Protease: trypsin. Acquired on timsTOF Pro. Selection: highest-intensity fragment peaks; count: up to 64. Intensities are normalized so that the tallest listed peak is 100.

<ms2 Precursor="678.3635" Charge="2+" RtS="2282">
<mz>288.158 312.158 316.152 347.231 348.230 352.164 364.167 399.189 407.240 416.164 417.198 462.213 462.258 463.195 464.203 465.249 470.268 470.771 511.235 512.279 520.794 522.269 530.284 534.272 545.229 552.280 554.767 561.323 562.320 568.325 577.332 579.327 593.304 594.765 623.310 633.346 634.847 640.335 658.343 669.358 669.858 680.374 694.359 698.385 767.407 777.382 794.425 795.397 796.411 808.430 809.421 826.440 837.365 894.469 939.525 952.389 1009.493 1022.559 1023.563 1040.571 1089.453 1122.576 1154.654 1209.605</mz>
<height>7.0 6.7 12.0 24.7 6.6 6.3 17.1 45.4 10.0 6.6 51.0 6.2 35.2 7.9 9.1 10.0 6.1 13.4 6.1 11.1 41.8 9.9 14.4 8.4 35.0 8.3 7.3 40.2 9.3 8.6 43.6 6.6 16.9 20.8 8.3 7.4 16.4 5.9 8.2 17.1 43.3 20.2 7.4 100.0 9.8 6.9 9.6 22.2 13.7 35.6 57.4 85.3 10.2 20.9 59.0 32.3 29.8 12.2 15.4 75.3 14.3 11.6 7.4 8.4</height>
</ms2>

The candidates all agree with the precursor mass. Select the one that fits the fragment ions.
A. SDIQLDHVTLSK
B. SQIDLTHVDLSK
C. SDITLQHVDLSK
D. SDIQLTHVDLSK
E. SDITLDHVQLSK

It is C, SDITLQHVDLSK.

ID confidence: firm, 99%
Marked peaks: 288.16 a3, 316.15 b3, 347.23 y3, 352.16 internal-HVD, 399.19 b4-H2O, 417.20 b4, 462.26 y4, 465.25 internal-HVDL, 470.27 y8++, 512.28 b5-H2O, 520.79 y9++, 530.28 b5, 561.32 y5, 568.33 y10-H2O++, 577.33 y10++, 634.85 y11++, 640.34 b6-H2O, 658.34 b6, 669.36 precursor-H2O++, 669.86 precursor-NH3++, 680.37 y6-H2O, 698.39 y6, 767.41 a7, 777.38 b7-H2O, 795.40 b7, 808.43 y7-H2O, 809.42 y7-NH3, 826.44 y7, 894.47 b8, 939.53 y8, 1009.49 b9, 1022.56 y9-H2O, 1023.56 y9-NH3, 1040.57 y9, 1122.58 b10, 1209.61 b11